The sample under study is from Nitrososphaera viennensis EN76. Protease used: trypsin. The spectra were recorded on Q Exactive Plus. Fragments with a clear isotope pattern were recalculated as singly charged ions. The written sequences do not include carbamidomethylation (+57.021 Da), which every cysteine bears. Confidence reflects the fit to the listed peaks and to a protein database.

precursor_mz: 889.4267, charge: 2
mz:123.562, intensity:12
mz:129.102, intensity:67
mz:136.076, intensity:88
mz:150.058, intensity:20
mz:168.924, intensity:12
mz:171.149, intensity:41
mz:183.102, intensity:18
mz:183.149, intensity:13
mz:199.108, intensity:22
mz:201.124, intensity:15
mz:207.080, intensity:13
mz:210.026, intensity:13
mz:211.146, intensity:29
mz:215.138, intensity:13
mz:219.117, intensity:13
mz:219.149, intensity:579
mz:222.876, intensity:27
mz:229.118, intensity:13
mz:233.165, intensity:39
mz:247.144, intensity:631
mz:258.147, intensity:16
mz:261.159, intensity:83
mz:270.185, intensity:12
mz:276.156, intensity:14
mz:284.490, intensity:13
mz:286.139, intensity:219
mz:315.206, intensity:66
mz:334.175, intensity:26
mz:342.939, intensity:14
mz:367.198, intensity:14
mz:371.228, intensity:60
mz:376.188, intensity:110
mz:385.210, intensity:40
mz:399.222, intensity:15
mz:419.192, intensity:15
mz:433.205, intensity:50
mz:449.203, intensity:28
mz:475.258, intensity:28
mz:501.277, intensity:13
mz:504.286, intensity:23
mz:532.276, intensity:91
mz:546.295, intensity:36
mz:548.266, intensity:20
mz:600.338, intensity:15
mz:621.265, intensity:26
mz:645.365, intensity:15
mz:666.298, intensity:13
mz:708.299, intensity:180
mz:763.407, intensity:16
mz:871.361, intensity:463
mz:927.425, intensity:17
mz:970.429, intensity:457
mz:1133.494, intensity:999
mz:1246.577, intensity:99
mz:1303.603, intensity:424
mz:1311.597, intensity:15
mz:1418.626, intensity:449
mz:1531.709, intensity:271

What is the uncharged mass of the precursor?
M = (m/z − 1.00728) × 2 = 1776.839 Da.

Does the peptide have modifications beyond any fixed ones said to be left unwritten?
No modification to report.

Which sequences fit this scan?
#1 VFLDGLYVYSREEGM: 0.99

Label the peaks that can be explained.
{"Y immonium": 136.076, "y1": 150.058, "int(LD-CO)": 201.124, "y2": 207.080, "a2": 219.149, "int(LD)": 229.118, "int(FL-CO)": 233.165, "b2": 247.144, "int(FL)": 261.159, "int(LDG)": 286.139, "int(GLY)": 334.175, "int(FLD)": 376.188, "int(LDGL)": 399.222, "int(FLDG)": 433.205, "int(DGLY)": 449.203, "b4": 475.258, "b5": 532.276, "y5": 621.265, "b6": 645.365, "y6": 708.299, "y7": 871.361, "y8": 970.429, "y9": 1133.494, "y10": 1246.577, "y11": 1303.603, "y12": 1418.626, "y13": 1531.709}

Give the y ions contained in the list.
y1, y2, y5, y6, y7, y8, y9, y10, y11, y12 and y13.

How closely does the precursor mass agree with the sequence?
The computed m/z is 889.4269; the error is therefore -0.2 ppm.

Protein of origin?
Large ribosomal subunit protein uL6 (rpl6p, A0A060HGG4), residues 173 to 187.